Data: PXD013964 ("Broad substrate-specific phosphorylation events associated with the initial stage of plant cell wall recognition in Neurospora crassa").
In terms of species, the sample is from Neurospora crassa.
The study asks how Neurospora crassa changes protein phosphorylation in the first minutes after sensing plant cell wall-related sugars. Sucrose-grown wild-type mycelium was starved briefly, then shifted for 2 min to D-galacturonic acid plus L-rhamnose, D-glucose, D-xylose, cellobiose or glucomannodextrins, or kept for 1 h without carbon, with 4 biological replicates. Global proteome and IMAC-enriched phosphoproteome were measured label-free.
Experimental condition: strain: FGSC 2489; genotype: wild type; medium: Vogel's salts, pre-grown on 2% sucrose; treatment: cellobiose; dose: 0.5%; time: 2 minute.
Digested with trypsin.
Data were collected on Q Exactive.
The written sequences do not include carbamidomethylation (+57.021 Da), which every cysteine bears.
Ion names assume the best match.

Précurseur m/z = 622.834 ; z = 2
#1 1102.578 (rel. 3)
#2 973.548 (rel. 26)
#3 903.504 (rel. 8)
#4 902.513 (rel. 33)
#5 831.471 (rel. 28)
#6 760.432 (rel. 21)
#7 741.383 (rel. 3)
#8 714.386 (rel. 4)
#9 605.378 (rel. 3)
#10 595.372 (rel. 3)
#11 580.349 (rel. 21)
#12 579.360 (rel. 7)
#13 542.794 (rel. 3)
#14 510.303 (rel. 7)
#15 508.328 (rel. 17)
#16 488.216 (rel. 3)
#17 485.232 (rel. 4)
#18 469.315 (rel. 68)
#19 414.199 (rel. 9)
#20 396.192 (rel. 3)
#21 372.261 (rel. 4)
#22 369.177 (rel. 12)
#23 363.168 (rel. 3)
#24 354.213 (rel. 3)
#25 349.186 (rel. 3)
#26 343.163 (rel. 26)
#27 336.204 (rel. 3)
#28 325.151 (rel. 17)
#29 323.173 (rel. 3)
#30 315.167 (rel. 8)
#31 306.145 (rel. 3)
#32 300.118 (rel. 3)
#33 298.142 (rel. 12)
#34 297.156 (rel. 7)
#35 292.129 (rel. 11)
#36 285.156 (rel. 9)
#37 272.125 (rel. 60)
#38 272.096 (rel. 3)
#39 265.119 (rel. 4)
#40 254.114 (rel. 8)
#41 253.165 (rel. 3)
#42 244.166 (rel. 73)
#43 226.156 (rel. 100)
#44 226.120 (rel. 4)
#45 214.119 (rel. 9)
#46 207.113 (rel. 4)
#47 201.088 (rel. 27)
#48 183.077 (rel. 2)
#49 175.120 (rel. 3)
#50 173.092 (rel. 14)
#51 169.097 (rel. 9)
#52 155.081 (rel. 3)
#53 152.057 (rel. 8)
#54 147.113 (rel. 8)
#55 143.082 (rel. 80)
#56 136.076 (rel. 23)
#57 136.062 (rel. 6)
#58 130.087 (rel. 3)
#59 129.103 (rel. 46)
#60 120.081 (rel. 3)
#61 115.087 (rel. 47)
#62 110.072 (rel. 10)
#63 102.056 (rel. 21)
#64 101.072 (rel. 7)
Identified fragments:
147.113 y1
244.166 y2
372.261 y3
469.315 y4
760.432 y6
831.471 y7
902.513 y8
973.548 y9
1102.578 y10
143.082 b2
272.125 b3
343.163 b4
414.199 b5
485.232 b6
129.103 y1-H2O
130.087 y1-NH3
226.156 y2-H2O
580.349 y5-NH3
542.794 y10-H2O²⁺
254.114 b3-H2O
325.151 b4-H2O
396.192 b5-H2O
115.087 a2
315.167 a4
173.092 AE-CO internal
183.077 AE-H2O internal
201.088 AE internal
214.119 AAA internal
226.120 QP internal
292.129 YQ internal
306.145 AAY internal
354.213 QPK internal
363.168 AYQ internal
101.072 immonium Q
102.056 immonium E
136.076 immonium Y
Putative IDs:
* AAEAAAYQPKPK, very high
Modified residues: none | Matched intensity: 84% | Cleavages seen: 9 of 11 | Species: Neurospora crassa | Order not shown by the fragments: Y7-Q8